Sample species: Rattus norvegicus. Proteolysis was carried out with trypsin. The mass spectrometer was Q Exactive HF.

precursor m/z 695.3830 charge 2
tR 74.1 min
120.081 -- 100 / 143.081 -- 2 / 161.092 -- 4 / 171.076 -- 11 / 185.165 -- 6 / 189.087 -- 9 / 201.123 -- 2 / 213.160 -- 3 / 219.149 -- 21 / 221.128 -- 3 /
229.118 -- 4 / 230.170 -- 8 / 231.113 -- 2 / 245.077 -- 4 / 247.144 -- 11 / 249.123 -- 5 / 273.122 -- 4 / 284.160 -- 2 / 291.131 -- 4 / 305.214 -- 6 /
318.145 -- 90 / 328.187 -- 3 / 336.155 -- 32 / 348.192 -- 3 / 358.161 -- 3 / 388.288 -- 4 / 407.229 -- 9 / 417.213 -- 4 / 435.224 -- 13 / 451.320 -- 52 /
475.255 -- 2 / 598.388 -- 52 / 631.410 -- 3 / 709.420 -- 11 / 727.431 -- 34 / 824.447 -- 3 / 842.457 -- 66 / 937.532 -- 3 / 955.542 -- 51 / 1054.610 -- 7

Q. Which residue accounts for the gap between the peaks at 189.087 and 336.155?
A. Measured gap 147.068 versus residue mass 147.068: a match to phenylalanine (F).

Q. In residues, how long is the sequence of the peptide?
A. It has 9 residues.

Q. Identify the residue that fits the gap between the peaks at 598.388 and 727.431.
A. The separation is 129.043, consistent with glutamate (E) at residue mass 129.043.

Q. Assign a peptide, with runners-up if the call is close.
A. STFVLDEFK[TMTpro]
Reliability: 0.99
Alternative assignments: n/a

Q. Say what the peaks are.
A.
m/z 451.320: y1+
m/z 598.388: y2+
m/z 727.431: y3+
m/z 842.457: y4+
m/z 955.542: y5+
m/z 1054.610: y6+
m/z 189.087: b2+
m/z 336.155: b3+
m/z 435.224: b4+
m/z 709.420: y3-H2O+
m/z 824.447: y4-H2O+
m/z 937.532: y5-H2O+
m/z 171.076: b2-H2O+
m/z 318.145: b3-H2O+
m/z 417.213: b4-H2O+
m/z 161.092: a2+
m/z 407.229: a4+
m/z 185.165: int VL-CO
m/z 201.123: int LD-CO
m/z 213.160: int VL
m/z 219.149: int FV-CO
m/z 221.128: int TF-CO
m/z 229.118: int LD
m/z 231.113: int TF-H2O
m/z 245.077: int DE
m/z 247.144: int FV
m/z 249.123: int TF
m/z 328.187: int VLD
m/z 348.192: int TFV
m/z 358.161: int LDE
m/z 475.255: int FVLD
m/z 120.081: Imm-F
m/z 305.214: tag ion

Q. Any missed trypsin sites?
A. Missed sites: 0.

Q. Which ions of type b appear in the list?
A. b2, b3 and b4.

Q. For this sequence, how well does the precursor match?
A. Against the calculated m/z of 695.3829, the error is +0.2 ppm.